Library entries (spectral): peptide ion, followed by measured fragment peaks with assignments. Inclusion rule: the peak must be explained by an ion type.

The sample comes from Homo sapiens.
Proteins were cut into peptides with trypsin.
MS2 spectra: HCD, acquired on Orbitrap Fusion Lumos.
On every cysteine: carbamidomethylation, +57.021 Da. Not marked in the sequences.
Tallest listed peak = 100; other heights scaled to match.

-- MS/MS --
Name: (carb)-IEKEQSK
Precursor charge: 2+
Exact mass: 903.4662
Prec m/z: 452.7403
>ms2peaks
129.100 | 96 (a1)
216.126 | 5 (y2-H2O)
234.136 | 15 (y2)
258.149 | 4 (a2)
286.131 | 3 (b2)
362.211 | 11 (y3)
365.680 | 15 (y6-H2O 2+)
374.707 | 10 (y6 2+)
386.203 | 3 (KEQ internal)
397.204 | 2 (b3-NH3)
443.737 | 7 (precursor-H2O 2+)
473.240 | 12 (y4-H2O)
474.205 | 2 (y4-NH3)
491.254 | 32 (y4)
525.274 | 3 (b4-H2O)
526.268 | 3 (b4-NH3)
543.272 | 4 (b4)
601.313 | 5 (y5-H2O)
671.341 | 3 (b5)
730.401 | 21 (y6-H2O)
731.346 | 10 (y6-NH3)
748.374 | 100 (y6)
758.380 | 4 (b6)
Chance of being right: 0.85